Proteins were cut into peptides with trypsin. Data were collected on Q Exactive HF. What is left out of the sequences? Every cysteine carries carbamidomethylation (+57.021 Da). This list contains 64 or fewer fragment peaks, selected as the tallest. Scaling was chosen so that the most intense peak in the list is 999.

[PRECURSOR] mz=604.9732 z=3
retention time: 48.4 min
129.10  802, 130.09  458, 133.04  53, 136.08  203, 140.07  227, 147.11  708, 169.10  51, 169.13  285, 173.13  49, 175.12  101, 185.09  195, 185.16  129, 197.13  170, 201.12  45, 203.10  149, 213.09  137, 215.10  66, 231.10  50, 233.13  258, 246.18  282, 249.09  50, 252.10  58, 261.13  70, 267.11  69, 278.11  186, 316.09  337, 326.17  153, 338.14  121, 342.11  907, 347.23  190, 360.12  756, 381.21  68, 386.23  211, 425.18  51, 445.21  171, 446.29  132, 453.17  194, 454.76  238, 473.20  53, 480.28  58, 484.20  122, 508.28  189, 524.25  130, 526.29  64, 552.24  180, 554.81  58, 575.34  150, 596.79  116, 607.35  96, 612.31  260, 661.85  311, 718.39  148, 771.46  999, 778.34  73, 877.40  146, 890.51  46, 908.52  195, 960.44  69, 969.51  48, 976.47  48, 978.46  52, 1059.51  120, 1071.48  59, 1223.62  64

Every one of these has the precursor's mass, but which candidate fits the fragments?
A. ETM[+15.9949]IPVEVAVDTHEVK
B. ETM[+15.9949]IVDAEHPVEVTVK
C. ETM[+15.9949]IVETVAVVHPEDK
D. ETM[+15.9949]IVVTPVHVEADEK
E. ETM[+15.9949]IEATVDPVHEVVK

(B)

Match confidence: 0.99
Annotated peaks: 147.11 is y1 | 246.18 is y2 | 347.23 is y3 | 446.29 is y4 | 575.34 is y5 | 771.46 is y7 | 386.23 is y7^2 | 908.52 is y8 | 454.76 is y8^2 | 554.81 is y10^2 | 1223.62 is y11 | 612.31 is y11^2 | 661.85 is y12^2 | 718.39 is y13^2 | 231.10 is b2 | 129.10 is y1-H2O | 130.09 is y1-NH3 | 890.51 is y8-H2O | 213.09 is b2-H2O | 360.12 is b3-H2O | 473.20 is b4-H2O | 526.29 is b5-CH4SO | 978.46 is b9-CH4SO | 203.10 is a2 | 169.13 is int PV-CO | 173.13 is int VT-CO | 197.13 is int PV | 201.12 is int VT | 215.10 is int VD | 233.13 is int M[+15.9949]I-CO | 261.13 is int M[+15.9949]I | 267.11 is int EH | 326.17 is int PVE | 338.14 is int AEH | 453.17 is int DAEH